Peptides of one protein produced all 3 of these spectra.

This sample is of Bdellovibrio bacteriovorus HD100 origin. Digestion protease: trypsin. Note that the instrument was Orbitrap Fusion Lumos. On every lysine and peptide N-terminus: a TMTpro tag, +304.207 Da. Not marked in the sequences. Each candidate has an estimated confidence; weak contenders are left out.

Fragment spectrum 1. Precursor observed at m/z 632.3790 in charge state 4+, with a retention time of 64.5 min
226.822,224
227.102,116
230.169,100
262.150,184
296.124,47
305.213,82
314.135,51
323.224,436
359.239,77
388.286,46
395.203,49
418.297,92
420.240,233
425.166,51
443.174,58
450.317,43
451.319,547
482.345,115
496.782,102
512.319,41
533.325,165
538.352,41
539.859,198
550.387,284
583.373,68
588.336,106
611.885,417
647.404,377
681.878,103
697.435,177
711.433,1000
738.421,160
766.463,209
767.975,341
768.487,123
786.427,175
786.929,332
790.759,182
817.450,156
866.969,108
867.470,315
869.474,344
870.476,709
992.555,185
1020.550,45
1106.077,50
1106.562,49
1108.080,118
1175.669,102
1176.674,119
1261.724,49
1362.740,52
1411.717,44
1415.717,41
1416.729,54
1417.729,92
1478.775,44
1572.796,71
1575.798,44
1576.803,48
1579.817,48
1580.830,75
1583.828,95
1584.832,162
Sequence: LIKDSGAQLPESEVK
Est. probability: 0.99
Alternative assignments: nothing close
Explained peaks:
ion	m/z
int. PES-H2O	296.124
intact tag	305.213
int. PES	314.135
b1	418.297
int. PESE	443.174
y1	451.319
b3^2+	482.345
y6^2+	496.782
b4^2+	539.859
y2	550.387
b5^2+	583.373
b6^2+	611.885
b7^2+	647.404
b8^2+	711.433
y4	766.463
b9^2+	767.975
y6	992.555

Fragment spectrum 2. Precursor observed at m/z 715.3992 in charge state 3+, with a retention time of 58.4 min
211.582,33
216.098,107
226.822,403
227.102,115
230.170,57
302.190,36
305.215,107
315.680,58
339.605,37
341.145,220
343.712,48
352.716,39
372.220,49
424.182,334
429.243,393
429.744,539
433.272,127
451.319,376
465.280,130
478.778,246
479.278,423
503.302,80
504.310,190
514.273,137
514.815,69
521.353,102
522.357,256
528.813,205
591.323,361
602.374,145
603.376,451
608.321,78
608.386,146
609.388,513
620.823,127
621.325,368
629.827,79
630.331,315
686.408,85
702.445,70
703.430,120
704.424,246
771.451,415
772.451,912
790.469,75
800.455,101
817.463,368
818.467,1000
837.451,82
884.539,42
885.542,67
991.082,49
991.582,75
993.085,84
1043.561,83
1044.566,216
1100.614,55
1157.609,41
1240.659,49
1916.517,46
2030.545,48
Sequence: QAVTNPENTIYSAK
Est. probability: 0.99
Alternative assignments: nothing close
Explained peaks:
ion	m/z
intact tag	305.215
int. NPE	341.145
b1	433.272
y1	451.319
b2	504.310
y2	522.357
b3	603.376
y3	609.388
b4-H2O	686.408
b4	704.424
y4	772.451
a5	790.469
b5-H2O	800.455
b5	818.467
y5	885.542
b7	1044.566
y7	1100.614

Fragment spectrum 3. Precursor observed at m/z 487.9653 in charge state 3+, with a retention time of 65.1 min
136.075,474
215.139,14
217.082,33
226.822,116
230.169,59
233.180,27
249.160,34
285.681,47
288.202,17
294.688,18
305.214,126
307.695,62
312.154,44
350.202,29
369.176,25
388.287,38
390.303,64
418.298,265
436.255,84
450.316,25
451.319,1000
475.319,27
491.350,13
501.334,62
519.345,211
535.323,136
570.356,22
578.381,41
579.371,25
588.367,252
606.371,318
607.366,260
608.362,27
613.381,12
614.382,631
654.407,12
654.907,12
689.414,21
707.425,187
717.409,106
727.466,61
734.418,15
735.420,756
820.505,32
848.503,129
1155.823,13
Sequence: LTSELYK
Est. probability: 0.99
Alternative assignments: nothing close
Explained peaks:
ion	m/z
imm Y	136.075
int. SE	217.082
intact tag	305.214
y2^2+	307.695
a1	390.303
b1	418.298
y1	451.319
a2	491.350
b2-H2O	501.334
b2	519.345
a3	578.381
b3-H2O	588.367
b3	606.371
y2	614.382
a4	707.425
b4-H2O	717.409
y3	727.466
b4	735.420
a5	820.505
b5	848.503

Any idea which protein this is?
Chaperone protein DnaK (dnaK, Q6MNF8).

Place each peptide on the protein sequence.
QAVTNPENTIYSAK (57-70), LIKDSGAQLPESEVK (541-555), LTSELYK (592-598).

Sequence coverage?
Covered: 36 of 637 residues = 6%.